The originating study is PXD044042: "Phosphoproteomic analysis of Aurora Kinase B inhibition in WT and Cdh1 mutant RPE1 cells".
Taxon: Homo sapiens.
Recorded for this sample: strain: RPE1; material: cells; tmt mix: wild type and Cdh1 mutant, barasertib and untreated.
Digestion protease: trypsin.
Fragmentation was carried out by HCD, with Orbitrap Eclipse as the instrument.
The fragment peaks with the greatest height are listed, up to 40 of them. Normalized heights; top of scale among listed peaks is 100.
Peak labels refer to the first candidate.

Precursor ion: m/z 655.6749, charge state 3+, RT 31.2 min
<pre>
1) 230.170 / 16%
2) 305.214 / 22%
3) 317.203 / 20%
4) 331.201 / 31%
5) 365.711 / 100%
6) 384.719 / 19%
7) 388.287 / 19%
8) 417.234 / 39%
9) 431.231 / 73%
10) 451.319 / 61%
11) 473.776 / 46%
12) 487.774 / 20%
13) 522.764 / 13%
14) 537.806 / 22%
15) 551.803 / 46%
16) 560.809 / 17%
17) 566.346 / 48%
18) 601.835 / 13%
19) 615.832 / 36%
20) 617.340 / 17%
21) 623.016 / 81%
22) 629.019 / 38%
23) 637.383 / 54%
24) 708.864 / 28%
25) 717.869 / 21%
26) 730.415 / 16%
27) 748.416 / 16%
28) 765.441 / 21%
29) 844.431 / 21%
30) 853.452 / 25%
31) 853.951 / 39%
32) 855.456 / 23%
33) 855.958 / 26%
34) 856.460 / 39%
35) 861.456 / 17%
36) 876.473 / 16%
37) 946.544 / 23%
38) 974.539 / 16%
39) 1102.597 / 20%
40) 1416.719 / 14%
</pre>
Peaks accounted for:
451.319	y1
566.346	y2
637.383	y3
765.441	y4
331.201	b3^2+
748.416	y4-17
876.473	y5-17
730.415	b4-98
365.711	b4-98^2+
861.456	b5-98
431.231	b5-98^2+
974.539	b6-98
487.774	b6-98^2+
1102.597	b7-98
551.803	b7-98^2+
615.832	b8-98^2+
1416.719	b10-98
708.864	b10-98^2+
623.016	p-98^3+
305.214	whole tag
Ranked matches:
1. [TMTpro]-RAES[Phospho]MLQQADK[TMTpro] - 0.99
Mods: a TMTpro tag on the N-terminus, phosphorylation on S4 and a TMTpro tag on K11
Precursor error: -1.0 ppm
Explained intensity: 60%
Backbone bonds with an ion: 5 of 10
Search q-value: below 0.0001
Taxon: Homo sapiens
Precursor neutral mass: 1964.003 Da
Residues whose order the peaks leave open: R1-E3, S4-Q7